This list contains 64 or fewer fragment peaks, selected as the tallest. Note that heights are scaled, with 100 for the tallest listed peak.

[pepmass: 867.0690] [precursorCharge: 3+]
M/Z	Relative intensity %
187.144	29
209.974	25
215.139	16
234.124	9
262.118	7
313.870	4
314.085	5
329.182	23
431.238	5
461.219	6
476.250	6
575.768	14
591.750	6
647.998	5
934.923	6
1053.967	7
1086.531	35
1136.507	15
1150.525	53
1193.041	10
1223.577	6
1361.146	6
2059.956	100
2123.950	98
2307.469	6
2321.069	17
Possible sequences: unassigned
Measured neutral mass: 2598.185 Da

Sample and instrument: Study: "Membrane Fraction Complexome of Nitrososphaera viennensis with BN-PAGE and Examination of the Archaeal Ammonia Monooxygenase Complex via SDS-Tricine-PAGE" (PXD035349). Source species: Nitrososphaera viennensis EN76. Recorded for this sample: strain: EN76; material: membrane fraction; medium: freshwater medium with ammonium chloride and pyruvate; setting: continuous bioreactor culture; extract: n-dodecyl-beta-D-maltoside solubilised membrane proteins, gel bands. Protease for the digest: trypsin. Spectrometer: Q Exactive HF. Fragments with a clear isotope pattern were recalculated as singly charged ions.